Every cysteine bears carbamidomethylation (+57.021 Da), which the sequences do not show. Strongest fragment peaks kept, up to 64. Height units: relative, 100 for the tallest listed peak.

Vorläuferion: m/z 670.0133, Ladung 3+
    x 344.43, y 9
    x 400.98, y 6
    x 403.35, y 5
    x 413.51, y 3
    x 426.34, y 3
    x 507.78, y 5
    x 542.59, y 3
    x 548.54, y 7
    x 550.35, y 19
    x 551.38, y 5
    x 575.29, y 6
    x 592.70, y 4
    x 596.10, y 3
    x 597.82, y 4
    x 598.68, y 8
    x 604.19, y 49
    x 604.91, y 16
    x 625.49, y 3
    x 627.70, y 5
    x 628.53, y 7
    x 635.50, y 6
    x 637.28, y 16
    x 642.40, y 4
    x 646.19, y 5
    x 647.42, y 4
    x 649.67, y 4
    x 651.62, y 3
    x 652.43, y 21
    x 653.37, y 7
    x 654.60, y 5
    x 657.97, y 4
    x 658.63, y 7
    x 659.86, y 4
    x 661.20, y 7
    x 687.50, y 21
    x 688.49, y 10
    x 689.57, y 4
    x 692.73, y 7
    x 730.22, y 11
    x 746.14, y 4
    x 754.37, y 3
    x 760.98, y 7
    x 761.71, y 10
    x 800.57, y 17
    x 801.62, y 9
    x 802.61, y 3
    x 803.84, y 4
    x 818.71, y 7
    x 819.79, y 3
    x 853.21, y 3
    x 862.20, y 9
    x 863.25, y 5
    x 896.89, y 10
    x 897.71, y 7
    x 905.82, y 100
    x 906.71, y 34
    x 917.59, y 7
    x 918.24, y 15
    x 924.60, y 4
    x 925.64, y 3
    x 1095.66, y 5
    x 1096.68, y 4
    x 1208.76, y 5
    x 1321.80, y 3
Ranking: {"VVSSDHEAVNGILHFIDR": 0.99}
PTMs: none
Formula: C88H138N26O28
Explained intensity: 66%
Backbone bonds with an ion: 15 of 17
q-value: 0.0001
Source protein: Stabilin-1 (STAB1, Q9NY15)
Order not shown by the fragments: N10-G11, I16-D17
Fragment matches: 344.43 [y5++], 403.35 [y3], 548.54 [b11++], 550.35 [y4], 551.38 [y4 13C], 592.70 [y10++], 604.19 [y16+++], 604.91 [b12++], 625.49 [b6], 637.28 [y17+++], 652.43 [b13-H2O++], 687.50 [y5], 688.49 [y5 13C], 692.73 [y12++], 730.22 [b14++], 754.37 [b7], 760.98 [y13++], 800.57 [y6], 801.62 [y6 13C], 818.71 [y14++], 862.20 [y15++], 896.89 [y16-H2O++ or y16-NH3++], 905.82 [y16++], 917.59 [b17++], 924.60 [b9], 925.64 [b9 13C], 1095.66 [b11], 1096.68 [b11 13C], 1208.76 [b12], 1321.80 [b13]

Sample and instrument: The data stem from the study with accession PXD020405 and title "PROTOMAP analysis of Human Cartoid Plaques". The origin of the sample is Homo sapiens. Experimental condition: material: carotid atherosclerotic plaque tissue; clinical group: carotid atherosclerosis; method: SDS-PAGE in-gel tryptic digest, label-free LC-MS/MS; fraction: gel band 1. For digestion, trypsin was used. How were the ions fragmented? By CID. Fragment tolerance: 0.5 m/z.